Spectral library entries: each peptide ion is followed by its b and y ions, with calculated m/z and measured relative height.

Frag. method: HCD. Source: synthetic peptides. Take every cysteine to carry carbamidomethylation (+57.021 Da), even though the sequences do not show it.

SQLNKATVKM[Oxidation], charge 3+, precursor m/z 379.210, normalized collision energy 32
166.053:85 y1
216.098:64 b2
294.148:100 y2
329.182:4 b3
347.202:16 y6(2+)
393.217:29 y3
404.223:21 y7(2+)
460.765:10 y8(2+)
494.264:48 y4
565.301:50 y5
693.396:24 y6
807.439:8 y7

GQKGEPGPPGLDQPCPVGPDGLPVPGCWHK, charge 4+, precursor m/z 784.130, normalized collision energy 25
147.113:2 y1
284.172:3 y2
376.190:2 b8(2+)
392.682:22 y6(2+)
453.227:1 b10(2+)
490.742:11 y8(2+)
500.246:11 b5
509.769:2 b11(2+)
624.968:2 y17(3+)
631.312:9 b13(2+)
654.321:7 b7
679.839:1 b14(2+)
687.303:3 y5
710.346:5 y13(2+)
759.854:7 b15(2+)
784.356:100 y6
808.406:14 y15(2+)
857.914:7 b17(2+)
883.424:3 y7
886.425:5 b18(2+)
888.421:4 y16(2+)
905.448:3 b10
936.948:15 y17(2+)
980.477:32 y8
983.478:2 y28(3+)
992.465:3 b20(2+)
1020.976:14 b21(2+)
1077.518:15 b22(2+)
1192.070:3 y22(2+)
1261.617:7 b13
1362.662:2 y12
1419.684:2 y13

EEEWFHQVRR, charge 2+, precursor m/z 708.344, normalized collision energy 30
175.119:97 y1
259.092:15 b2
331.220:4 y2
348.207:7 y5(2+)
388.135:31 b3
421.741:6 y6(2+)
514.780:100 y7(2+)
558.347:6 y4
574.214:9 b4
579.302:97 y8(2+)
621.289:7 b9(2+)
643.823:98 y9(2+)
695.406:17 y5
721.283:5 b5
842.474:6 y6
986.400:8 b7
1085.469:7 b8
1241.570:50 b9

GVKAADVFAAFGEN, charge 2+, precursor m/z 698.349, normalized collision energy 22
133.061:19 y1
157.097:4 b2
262.103:12 y2
285.192:3 b3
319.125:41 y3
356.229:6 b4
394.719:2 b8(2+)
427.266:16 b5
430.237:17 b9(2+)
465.756:36 b10(2+)
466.193:65 y4
537.230:35 y5
539.290:20 b11(2+)
542.293:14 b6
567.801:21 b12(2+)
608.267:28 y6
620.304:4 y12(2+)
632.322:45 b13(2+)
641.362:59 b7
755.336:38 y7
788.430:37 b8
854.404:4 y8
859.467:43 b9
930.504:100 b10
969.431:3 y9
1077.573:59 b11
1111.505:4 y11
1134.594:17 b12
1239.600:3 y12
1263.637:8 b13

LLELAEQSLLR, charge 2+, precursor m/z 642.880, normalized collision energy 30
175.119:11 y1
227.175:63 b2
288.203:9 y2
308.692:1 y5(2+)
356.218:48 b3
373.214:1 y6(2+)
401.287:5 y3
408.732:2 y7(2+)
465.274:3 y8(2+)
469.302:6 b4
488.319:19 y4
529.796:2 y9(2+)
540.339:3 b5
616.378:27 y5
669.382:2 b6
745.420:55 y6
797.440:1 b7
816.457:100 y7
884.472:1 b8
929.541:68 y8
997.556:1 b9
1058.584:95 y9
1171.668:8 y10

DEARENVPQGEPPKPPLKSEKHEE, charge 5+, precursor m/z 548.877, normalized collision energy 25
148.060:6 y1
245.077:4 b2
358.154:8 b6(2+)
407.688:12 b7(2+)
414.162:2 y3
472.215:1 b4
505.944:6 y13(3+)
548.785:36 y9(2+)
548.958:45 y14(3+)
567.965:3 y15(3+)
597.312:4 y10(2+)
601.258:1 b5
610.651:7 y16(3+)
643.002:100 y17(3+)
676.025:1 y18(3+)
715.301:26 b6
758.412:10 y13(2+)
814.369:13 b7
851.444:5 y15(2+)
915.473:1 y16(2+)

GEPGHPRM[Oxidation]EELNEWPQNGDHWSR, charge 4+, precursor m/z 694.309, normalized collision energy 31
175.119:10 y1
187.071:35 b2
262.151:9 y2
284.124:4 b3
293.148:15 y4(2+)
366.169:7 y9(3+)
436.194:6 y7(2+)
448.230:15 y3
478.204:13 b5
548.750:100 y9(2+)
585.289:29 y4
641.789:17 y10(2+)
673.299:9 b17(3+)
682.307:21 b12(2+)
746.828:67 b13(2+)
757.338:20 y6
766.343:30 y18(3+)
839.868:11 b14(2+)
863.388:23 y21(3+)
871.381:36 y7
884.395:6 y14(2+)
999.439:11 y8
1096.492:65 y9

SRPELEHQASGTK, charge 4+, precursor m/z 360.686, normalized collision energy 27
147.113:50 y1
244.140:100 b2
248.160:16 y2
305.182:40 y3
364.688:57 y7(2+)
392.214:33 y4
399.535:31 y11(3+)
429.209:24 y8(2+)
463.251:54 y5
470.236:89 b4
485.751:23 y9(2+)
489.244:37 b8(2+)
591.310:39 y6
728.369:10 y7

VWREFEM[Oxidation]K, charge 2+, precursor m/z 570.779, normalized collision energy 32
147.113:25 y1
286.153:6 b4(2+)
286.155:6 b2
294.148:28 y2
423.191:2 y3
424.208:6 b6(2+)
428.205:1 y6(2+)
442.256:8 b3
497.726:2 b7(2+)
521.245:9 y7(2+)
570.259:14 y4
699.302:3 y5
718.367:15 b5
847.410:100 b6
855.403:8 y6
994.445:15 b7
1041.482:6 y7

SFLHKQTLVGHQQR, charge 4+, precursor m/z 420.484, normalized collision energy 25
175.119:2 y1
216.122:1 y3(2+)
235.108:15 b2
284.651:7 y4(2+)
303.178:4 y2
307.176:1 b5(2+)
313.162:10 y5(2+)
313.510:1 y8(3+)
348.192:1 b3
356.197:1 y9(3+)
362.696:12 y6(2+)
371.206:3 b6(2+)
398.895:8 y10(3+)
416.900:3 b11(3+)
419.238:9 y7(2+)
421.730:2 b7(2+)
431.236:15 y3
444.581:50 y11(3+)
469.762:12 y8(2+)
478.272:1 b8(2+)
482.276:100 y12(3+)
485.251:3 b4
502.272:1 b13(3+)
531.299:19 y13(3+)
533.791:6 y9(2+)
556.317:2 b10(2+)
568.295:4 y4
597.839:23 y10(2+)
613.346:3 b5
624.846:1 b11(2+)
625.316:15 y5
666.368:4 y11(2+)
724.385:7 y6
741.404:1 b6
837.469:1 y7
842.452:1 b7
938.517:1 y8
1066.575:1 y9

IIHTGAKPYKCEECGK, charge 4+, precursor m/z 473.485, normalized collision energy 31
147.113:5 y1
204.134:7 y2
227.175:7 b2
261.655:1 b5(2+)
361.221:2 b7(2+)
364.165:11 y3
364.234:8 b3
390.835:22 y9(3+)
391.644:2 y6(2+)
433.534:1 y10(3+)
455.691:7 y7(2+)
457.213:1 y11(3+)
465.282:1 b4
476.220:3 y12(3+)
493.208:7 y4
509.903:8 y13(3+)
522.303:2 b5
537.223:10 y8(2+)
555.589:100 y14(3+)
582.276:2 b15(3+)
585.750:53 y9(2+)
622.250:8 y5
649.797:4 y10(2+)
685.316:2 y11(2+)
713.826:19 y12(2+)
721.436:1 b7
764.350:43 y13(2+)
782.281:23 y6
832.880:2 y14(2+)
910.376:11 y7
1073.439:5 y8
1170.492:12 y9

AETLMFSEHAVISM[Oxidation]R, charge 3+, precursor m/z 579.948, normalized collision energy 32
175.119:41 y1
201.087:84 b2
205.097:5 y3(2+)
302.135:29 b3
409.186:20 y3
415.219:34 b4
415.221:34 y7(2+)
522.270:40 y4
523.258:52 y9(2+)
596.793:83 y10(2+)
621.339:32 y5
662.313:100 y11(2+)
692.376:36 y6
718.855:31 y12(2+)
769.379:55 y13(2+)
829.435:34 y7
1045.510:21 y9